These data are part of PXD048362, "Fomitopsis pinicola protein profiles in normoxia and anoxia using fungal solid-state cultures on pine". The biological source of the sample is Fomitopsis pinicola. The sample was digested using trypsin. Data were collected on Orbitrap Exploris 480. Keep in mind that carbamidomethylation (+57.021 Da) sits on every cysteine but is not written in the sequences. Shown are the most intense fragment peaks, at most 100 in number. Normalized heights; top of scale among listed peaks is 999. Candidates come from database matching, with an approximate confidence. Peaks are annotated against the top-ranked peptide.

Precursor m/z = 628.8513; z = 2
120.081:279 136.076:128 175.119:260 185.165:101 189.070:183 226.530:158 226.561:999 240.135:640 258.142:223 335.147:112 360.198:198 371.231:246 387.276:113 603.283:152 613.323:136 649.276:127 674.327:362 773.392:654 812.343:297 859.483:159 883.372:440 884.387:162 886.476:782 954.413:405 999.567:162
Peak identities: 175.119 -> y_1, 360.198 -> y_3, 603.283 -> y_5, 674.327 -> y_6, 773.392 -> y_7, 886.476 -> y_8, 999.567 -> y_9, 258.142 -> b_3, 371.231 -> b_4, 240.135 -> b_3-18
Proposed sequence: GTVIIVANEGQR
Est. probability: 99%
Molecular formula: C53H93N17O18
Calculated mass: 1255.6884 Da
Mass error: -0.3 ppm
Share of listed intensity explained: 49%
Bond coverage: 7 of 11
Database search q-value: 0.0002
Precursor neutral mass: 1255.688 Da
Likely interfering peptide: MGIAAYNAECR, 2+, precursor 628.28. Ions: 189.070 -> b_2, 335.147 -> y_2, 649.276 -> y_5, 812.343 -> y_6, 883.372 -> y_7, 954.413 -> y_8